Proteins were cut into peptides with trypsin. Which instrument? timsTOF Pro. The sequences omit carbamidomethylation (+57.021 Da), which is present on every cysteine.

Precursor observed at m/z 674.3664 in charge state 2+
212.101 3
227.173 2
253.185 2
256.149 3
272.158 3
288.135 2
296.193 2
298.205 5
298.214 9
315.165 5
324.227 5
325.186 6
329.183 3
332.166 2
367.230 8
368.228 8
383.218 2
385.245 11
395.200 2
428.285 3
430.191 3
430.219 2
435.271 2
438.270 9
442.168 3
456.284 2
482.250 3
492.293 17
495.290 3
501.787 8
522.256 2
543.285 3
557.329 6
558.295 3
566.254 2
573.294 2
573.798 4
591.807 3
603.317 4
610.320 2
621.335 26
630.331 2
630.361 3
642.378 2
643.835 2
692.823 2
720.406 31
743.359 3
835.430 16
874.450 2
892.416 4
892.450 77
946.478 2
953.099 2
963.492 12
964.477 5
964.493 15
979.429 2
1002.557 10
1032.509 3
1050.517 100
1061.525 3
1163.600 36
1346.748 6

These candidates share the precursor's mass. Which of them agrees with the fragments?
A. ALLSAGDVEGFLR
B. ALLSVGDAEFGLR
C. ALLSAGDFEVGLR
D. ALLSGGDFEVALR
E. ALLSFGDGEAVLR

The answer is A, ALLSAGDVEGFLR.

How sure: very high, 99%
Annotation: b3 = 298.21 | LSAG internal = 329.18 | b4-H2O = 367.23 | b4 = 385.25 | a5 = 428.29 | y3 = 435.27 | b5-H2O = 438.27 | b5 = 456.28 | y9++ = 482.25 | y4 = 492.29 | b6-H2O = 495.29 | y11-H2O++ = 573.29 | y11-NH3++ = 573.80 | y5-H2O = 603.32 | b7-H2O = 610.32 | y5 = 621.34 | y12-NH3++ = 630.33 | y6 = 720.41 | y7 = 835.43 | y8-H2O = 874.45 | y8 = 892.45 | y9 = 963.49 | y9 isotope = 964.49 | y10-H2O = 1032.51 | y10 = 1050.52 | y11 = 1163.60